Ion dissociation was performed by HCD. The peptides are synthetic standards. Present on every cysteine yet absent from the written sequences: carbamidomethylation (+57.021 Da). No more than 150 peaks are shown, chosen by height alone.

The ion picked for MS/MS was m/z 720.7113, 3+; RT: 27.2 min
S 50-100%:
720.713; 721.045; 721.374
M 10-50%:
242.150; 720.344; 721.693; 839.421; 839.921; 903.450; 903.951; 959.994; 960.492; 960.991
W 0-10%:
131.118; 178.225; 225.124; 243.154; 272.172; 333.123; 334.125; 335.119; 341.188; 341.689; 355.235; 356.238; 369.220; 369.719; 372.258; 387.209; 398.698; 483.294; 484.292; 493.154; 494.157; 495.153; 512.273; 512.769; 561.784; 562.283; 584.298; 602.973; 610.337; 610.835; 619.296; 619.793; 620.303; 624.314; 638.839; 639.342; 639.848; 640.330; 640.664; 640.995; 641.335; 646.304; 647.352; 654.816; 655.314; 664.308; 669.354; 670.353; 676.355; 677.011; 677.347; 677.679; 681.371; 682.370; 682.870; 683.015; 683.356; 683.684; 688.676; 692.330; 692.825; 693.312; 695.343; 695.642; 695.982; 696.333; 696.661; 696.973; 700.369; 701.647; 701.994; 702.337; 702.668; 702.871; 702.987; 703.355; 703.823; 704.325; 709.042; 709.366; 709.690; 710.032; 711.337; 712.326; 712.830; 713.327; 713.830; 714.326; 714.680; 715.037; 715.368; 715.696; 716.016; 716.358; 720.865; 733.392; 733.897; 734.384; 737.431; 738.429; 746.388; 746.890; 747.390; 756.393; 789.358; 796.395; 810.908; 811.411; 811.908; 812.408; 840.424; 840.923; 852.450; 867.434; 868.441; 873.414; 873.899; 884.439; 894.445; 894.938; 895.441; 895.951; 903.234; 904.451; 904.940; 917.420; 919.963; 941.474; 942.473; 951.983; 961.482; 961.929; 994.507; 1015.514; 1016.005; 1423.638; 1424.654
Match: LQIQGESQGPVRATASAQYR, 99%
Monoisotopic mass: 2159.1083 Da | Matched intensity: 75% | Precursor neutral mass: 2159.112 Da
Peak identities: precursor(3+)+i = 721.045, precursor(3+)+2i = 721.374, precursor(3+) = 720.713, y(18)(2+)+i = 960.492, y(18)(2+) = 959.994, b(2) = 242.150, y(18)(2+)+2i = 960.991, y(17)(2+)+i = 903.951, y(17)(2+) = 903.450, y(16)(2+)+i = 839.921, y(16)(2+) = 839.421, precursor-17(3+)+i = 715.368, y(17)(2+)+2i = 904.451, y(18)(3+)+i = 640.664, precursor-17(3+) = 715.037, y(18)(3+) = 640.330, precursor-17(3+)+2i = 715.696, y(16)(2+)+2i = 840.424, b(3) = 355.235, y(14)(2+) = 746.388, y(18)(3+)+2i = 640.995, y(14)(2+)+i = 746.890, b(4) = 483.294, b(2)-17 = 225.124, b(2)+i = 243.154, y(12)(2+) = 638.839, y(15)(2+) = 810.908, y(19)(3+) = 683.015, y(12)(2+)+i = 639.342, y(17)-17(2+) = 894.938, y(15)(2+)+i = 811.411, y(6)-18 = 677.347, y(11)(2+) = 610.337, y(15)(2+)+2i = 811.908, b(6) = 669.354, y(14)(2+)+2i = 747.390, y(7) = 796.395, y(16)(2+)+3i = 840.923, y(8) = 867.434, y(17)-17(2+)+i = 895.441, b(3)+i = 356.238, y(11)(2+)+i = 610.835, b(8) = 884.439, b(14)(2+) = 733.392, y(13)(2+) = 702.871, b(4)+i = 484.292, y(12)(2+)+2i = 639.848, y(9)(2+) = 512.273, y(17)-17(2+)+2i = 895.951, y(5) = 624.314, y(18)(3+)+3i = 641.335, y(15)(2+)+3i = 812.408, y(6) = 695.343, b(9)+i = 942.473, b(6)+i = 670.353, b(12)(2+) = 647.352, b(9) = 941.474, y(8)+i = 868.441, b(7) = 756.393, y(17)-18(2+) = 894.445, b(14)(2+)+i = 733.897, y(9)(2+)+i = 512.769, y(19)-17(2+) = 1015.514, y(7)(2+) = 398.698